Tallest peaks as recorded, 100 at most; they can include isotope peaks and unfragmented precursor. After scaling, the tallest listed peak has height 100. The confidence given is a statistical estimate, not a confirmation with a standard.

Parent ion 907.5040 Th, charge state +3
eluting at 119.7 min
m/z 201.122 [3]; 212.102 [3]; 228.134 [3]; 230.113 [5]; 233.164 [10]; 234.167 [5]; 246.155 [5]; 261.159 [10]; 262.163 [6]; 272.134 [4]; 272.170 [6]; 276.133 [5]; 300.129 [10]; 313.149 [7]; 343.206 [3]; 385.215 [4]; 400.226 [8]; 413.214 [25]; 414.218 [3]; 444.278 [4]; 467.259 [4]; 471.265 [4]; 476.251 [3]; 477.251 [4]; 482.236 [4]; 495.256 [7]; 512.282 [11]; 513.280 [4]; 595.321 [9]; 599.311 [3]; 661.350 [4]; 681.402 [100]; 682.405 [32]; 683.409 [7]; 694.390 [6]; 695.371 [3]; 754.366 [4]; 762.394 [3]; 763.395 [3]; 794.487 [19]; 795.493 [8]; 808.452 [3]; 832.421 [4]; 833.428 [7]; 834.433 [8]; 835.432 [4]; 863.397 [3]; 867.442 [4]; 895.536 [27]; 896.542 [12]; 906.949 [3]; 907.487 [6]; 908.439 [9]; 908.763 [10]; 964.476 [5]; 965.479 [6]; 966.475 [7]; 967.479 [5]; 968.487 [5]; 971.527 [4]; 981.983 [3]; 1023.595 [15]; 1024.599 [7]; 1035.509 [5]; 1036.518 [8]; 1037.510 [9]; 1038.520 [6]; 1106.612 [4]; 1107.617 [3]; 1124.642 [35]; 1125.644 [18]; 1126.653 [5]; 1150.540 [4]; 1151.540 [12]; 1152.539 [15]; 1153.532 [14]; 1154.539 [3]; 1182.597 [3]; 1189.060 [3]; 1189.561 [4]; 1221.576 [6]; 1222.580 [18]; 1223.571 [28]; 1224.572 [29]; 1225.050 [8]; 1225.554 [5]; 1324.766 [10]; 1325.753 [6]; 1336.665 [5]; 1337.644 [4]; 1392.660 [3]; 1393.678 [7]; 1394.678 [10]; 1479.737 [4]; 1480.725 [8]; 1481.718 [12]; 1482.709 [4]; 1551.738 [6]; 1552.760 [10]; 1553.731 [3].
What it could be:
- NANLVSIINNETLTVTQTIPLAGAPR (confident)
Monoisotopic mass: 2719.4868 Da | Mass error: +1.2 ppm | Intensity explained: 48% | Bond coverage: 15 of 25 | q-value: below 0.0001 | Source protein: YncE family protein (BATR1942_16675, A0ABM5M2H5) | Protein positions: 214-239 | Taxon: Bacillus atrophaeus | Order not shown by the fragments: N1-N3, I7-E11, T12-L13, T14-V15, P20-L21, P25-R26
Ions assigned: y2 = 272.170 | y3 = 343.206 | y4 = 400.226 | y5 = 471.265 | y7 = 681.402 | y8 = 794.487 | y9 = 895.536 | y10 = 1023.595 | y11 = 1124.642 | y13 = 1324.766 | b3 = 300.129 | b4 = 413.214 | b5 = 512.282 | b6 = 599.311 | b11 = 1182.597 | y11-H2O = 1106.612 | b5-NH3 = 495.256 | b7-H2O = 694.390 | b7-NH3 = 695.371 | b8-NH3 = 808.452 | a3 = 272.134 | a4 = 385.215 | int SI = 201.122 | int TQ-H2O = 212.102 | int NL = 228.134 | int TQ = 230.113 | b4 isotope = 414.218 | y7 isotope = 682.405 | y7 2nd isotope = 683.409 | y8 isotope = 795.493 | y9 isotope = 896.542 | y10 isotope = 1024.599 | y11-H2O isotope = 1107.617 | y11 isotope = 1125.644 | y11 2nd isotope = 1126.653

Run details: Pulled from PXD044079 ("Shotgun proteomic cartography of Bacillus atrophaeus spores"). Organism of origin: Bacillus atrophaeus ATCC 9372. Sample conditions: strain: ATCC 9372; material: spores; extract: SDS-PAGE single band, trypsin digest. Digest: trypsin. MS instrument: Q Exactive HF.